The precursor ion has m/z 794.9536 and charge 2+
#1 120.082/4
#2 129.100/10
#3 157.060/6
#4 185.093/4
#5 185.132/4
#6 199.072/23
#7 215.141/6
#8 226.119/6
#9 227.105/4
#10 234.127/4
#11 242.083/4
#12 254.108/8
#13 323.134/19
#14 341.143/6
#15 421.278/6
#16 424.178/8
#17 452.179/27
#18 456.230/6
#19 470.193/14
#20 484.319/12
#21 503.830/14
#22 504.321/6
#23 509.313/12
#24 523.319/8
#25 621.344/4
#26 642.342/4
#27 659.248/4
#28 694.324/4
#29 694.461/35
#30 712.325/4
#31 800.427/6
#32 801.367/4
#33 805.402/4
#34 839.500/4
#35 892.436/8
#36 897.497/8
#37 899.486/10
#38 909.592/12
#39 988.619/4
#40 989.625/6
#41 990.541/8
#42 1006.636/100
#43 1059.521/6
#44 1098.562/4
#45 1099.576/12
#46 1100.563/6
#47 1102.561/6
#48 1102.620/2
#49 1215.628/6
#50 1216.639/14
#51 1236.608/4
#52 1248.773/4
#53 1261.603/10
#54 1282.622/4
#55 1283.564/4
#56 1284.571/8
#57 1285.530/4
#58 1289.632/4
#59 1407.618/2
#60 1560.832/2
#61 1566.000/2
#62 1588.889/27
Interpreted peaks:
484.319 y(4)
694.461 y(6)
909.592 y(8)
1006.636 y(9)
503.830 y(9)^2
1248.773 y(11)
341.143 b(4)
470.193 b(5)
988.619 y(9)-18
989.625 y(9)-17
323.134 b(4)-18
452.179 b(5)-18
226.119 a(3)
185.093 int PS
Best candidate: [Gln->pyro-Glu]-QAASEIPSKPLPLVR (prob. 0.90)
PTMs: cyclisation to pyroglutamate on the N-terminus
Calculated monoisotopic mass: 1587.8984 Da
Precursor mass error: -3.6 ppm
Backbone bonds with an ion: 6 of 14
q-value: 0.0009
Neutral mass: 1587.893 Da
Order not shown by the fragments: Q1-S4, S8-K9, P10-L11, P12-R15

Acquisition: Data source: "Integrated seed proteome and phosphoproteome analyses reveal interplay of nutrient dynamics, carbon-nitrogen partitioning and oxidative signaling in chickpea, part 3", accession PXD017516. The sample was obtained from Cicer arietinum. Sample conditions: material: seed; extract: TiO2 phosphopeptide enrichment. Proteins were proteolysed with trypsin. Tandem mass spectra were obtained on TripleTOF 6600.